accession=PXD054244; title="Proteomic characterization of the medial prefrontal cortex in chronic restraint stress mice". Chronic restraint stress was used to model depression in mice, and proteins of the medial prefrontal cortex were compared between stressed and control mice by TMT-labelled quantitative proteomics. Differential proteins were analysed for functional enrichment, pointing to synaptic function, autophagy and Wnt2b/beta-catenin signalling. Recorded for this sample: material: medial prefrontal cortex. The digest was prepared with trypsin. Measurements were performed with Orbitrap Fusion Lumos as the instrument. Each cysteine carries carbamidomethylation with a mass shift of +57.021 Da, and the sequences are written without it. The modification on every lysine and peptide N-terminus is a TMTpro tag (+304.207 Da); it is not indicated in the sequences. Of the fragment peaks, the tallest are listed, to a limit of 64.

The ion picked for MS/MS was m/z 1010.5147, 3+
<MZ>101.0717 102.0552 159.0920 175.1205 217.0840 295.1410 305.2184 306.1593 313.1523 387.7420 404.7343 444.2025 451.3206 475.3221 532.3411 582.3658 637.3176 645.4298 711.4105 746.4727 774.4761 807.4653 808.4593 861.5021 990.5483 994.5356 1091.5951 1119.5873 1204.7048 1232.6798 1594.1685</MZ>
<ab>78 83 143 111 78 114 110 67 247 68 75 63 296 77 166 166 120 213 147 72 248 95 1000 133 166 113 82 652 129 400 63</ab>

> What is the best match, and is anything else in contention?
GLGLESEELPSQMSSADWPEMK
Confidence in the match: 99%
Other possibilities: none in contention

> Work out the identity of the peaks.
101.0717 [imm(Q)], 102.0552 [imm(E)], 159.0920 [imm(W)], 217.0840 [ES internal], 295.1410 [PSQ-H2O internal], 305.2184 [cleaved tag], 313.1523 [PSQ internal], 404.7343 [y4 2+], 451.3206 [y1], 475.3221 [b2], 532.3411 [b3], 582.3658 [y2], 645.4298 [b4], 711.4105 [y3], 746.4727 [a5], 774.4761 [b5], 808.4593 [y4], 861.5021 [b6], 990.5483 [b7], 994.5356 [y5], 1091.5951 [a8], 1119.5873 [b8], 1232.6798 [b9]

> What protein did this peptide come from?
Alpha-methylacyl-CoA racemase (Amacr, O09174), residues 246 to 267.